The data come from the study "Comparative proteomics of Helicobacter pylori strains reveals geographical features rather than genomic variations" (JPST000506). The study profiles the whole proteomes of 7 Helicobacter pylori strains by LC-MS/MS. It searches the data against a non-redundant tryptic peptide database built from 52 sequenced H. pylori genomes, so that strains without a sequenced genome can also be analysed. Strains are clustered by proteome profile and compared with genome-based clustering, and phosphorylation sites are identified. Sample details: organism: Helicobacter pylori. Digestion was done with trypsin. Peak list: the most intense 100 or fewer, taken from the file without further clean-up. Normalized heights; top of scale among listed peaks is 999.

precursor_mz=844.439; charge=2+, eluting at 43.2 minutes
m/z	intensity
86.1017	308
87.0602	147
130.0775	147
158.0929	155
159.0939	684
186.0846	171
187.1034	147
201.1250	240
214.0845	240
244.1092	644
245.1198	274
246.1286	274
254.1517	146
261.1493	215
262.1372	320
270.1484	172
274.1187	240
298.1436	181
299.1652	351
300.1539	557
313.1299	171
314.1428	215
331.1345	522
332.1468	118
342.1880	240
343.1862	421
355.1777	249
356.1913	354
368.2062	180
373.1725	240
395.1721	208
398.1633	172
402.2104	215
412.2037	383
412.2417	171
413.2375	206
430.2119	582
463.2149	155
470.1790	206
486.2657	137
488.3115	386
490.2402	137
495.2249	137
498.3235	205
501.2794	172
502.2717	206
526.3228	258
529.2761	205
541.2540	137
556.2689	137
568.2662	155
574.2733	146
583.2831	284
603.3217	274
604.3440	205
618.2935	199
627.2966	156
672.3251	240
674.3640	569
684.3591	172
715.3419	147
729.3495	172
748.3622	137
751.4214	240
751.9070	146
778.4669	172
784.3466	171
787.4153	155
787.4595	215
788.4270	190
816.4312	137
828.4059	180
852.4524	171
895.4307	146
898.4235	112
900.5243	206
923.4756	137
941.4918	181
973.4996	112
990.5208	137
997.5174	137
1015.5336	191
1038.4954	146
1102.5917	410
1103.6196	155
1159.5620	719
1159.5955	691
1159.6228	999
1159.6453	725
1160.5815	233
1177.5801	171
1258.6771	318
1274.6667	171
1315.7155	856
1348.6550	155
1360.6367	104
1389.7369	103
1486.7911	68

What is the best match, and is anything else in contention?
VSWGVGSDLLADIIDK
Chance of being right: 0.99

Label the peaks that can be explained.
W immonium	159.0939
y2	262.1372
int. LAD	300.1539
b3-H2O	355.1777
int. GSDL	373.1725
a4	402.2104
b4-H2O	412.2037
int. DLLA	413.2375
b4	430.2119
y4	488.3115
a5	501.2794
b5	529.2761
y6	674.3640
y7	787.4595
y8	900.5243
y10	1102.5917
y11	1159.6228
y12	1258.6771
y13	1315.7155